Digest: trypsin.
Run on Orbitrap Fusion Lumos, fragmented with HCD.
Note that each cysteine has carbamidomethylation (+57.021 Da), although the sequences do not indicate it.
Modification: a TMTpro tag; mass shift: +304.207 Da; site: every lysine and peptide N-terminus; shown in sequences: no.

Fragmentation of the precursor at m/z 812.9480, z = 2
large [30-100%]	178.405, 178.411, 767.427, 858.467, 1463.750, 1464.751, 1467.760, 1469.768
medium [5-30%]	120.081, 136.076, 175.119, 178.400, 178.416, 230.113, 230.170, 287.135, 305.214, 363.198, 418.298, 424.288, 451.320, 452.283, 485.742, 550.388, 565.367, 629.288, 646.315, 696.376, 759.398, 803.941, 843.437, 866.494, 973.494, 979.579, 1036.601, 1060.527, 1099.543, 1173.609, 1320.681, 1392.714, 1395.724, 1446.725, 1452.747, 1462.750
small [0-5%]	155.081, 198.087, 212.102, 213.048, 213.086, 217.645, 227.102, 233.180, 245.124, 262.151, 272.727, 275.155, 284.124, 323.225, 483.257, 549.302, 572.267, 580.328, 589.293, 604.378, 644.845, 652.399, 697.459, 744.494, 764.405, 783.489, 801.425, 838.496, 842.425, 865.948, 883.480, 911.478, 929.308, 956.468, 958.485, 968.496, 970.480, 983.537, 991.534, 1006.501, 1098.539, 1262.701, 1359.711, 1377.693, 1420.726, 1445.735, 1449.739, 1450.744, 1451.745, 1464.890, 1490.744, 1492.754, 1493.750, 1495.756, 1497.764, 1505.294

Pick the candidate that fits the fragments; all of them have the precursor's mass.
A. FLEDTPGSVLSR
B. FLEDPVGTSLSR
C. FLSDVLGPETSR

Chosen: C (FLSDVLGPETSR). Matched b and y ions by option: 6 for A, 6 for B and 18 for C.

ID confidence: 99%
What each peak is:
immonium F 120.081
y1 175.119
y2-NH3 245.124
y2 262.151
int. GPE 284.124
whole tag 305.214
y3 363.198
a1 424.288
b1 452.283
b2 565.367
y5-NH3 572.267
y5 589.293
y6-NH3 629.288
y6 646.315
b3 652.399
y7 759.398
b4 767.427
precursor-H2O(2+) 803.941
a5 838.496
y8 858.467
b5 866.494
y9-NH3 956.468
y9 973.494
b6 979.579
b7 1036.601
y10 1060.527
y11 1173.609
b9 1262.701